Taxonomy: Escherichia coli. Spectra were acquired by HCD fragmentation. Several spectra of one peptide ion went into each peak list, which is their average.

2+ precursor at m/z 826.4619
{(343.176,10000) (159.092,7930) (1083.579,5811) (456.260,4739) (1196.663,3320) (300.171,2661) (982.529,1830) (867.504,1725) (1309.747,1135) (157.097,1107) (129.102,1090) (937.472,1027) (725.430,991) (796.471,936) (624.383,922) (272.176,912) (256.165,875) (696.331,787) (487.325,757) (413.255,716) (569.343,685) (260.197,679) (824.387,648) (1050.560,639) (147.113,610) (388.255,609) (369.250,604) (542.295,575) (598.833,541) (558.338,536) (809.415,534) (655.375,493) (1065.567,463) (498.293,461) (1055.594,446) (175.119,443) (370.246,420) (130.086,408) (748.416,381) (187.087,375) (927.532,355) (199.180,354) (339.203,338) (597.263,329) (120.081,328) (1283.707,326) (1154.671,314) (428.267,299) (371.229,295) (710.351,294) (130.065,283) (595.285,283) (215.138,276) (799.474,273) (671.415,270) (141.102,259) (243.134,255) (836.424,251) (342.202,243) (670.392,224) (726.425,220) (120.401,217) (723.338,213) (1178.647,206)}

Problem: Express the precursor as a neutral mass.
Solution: 1650.909 Da, obtained as 2 × (m/z − 1.00728).

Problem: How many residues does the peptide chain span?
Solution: It contains 14 residues.

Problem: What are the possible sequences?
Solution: [Carbamyl]-LWLITDAATHVQLK
P(correct): 99%

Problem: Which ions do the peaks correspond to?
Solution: 147.113 y_1 +K, 260.197 y_2 +L, 388.255 y_3 +Q, 487.325 y_4 +V, 624.383 y_5 +H, 725.430 y_6 +T, 796.471 y_7 +A, 867.504 y_8 +A, 982.529 y_9 +D, 1083.579 y_10 +T, 542.295 y_10 2+, 1196.663 y_11 +I, 598.833 y_11 2+, 1309.747 y_12 +L, 655.375 y_12 2+, 748.416 y_13 2+ +W, 157.097 b_1 +[Carbamyl]-L, 343.176 b_2 +W, 456.260 b_3 +L, 569.343 b_4 +I, 670.392 b_5 +T, 130.086 y_1-NH3, 370.246 y_3-H2O, 371.229 y_3-NH3, 1065.567 y_10-H2O, 1178.647 y_11-H2O, 129.102 a_1, 428.267 a_3, 215.138 internal IT, 272.176 internal WL-CO, 300.171 internal WL, 413.255 internal WLI, 159.092 imm W, 726.425 y_6 isotope

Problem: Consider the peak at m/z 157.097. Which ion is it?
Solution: Peak m/z 157.097 -> b_1: the first residue (L), charge 1+.

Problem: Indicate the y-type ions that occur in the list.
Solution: y1, y2, y3, y4, y5, y6, y7, y8, y9, y10, y11, y12 and y13.

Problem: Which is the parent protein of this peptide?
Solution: Protein YdhQ (ydhQ, P77552), residues 339 to 352.

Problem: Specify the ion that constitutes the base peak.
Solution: m/z 343.176 is identified as b_2, representing the first 2 residues (LW), charge 1+.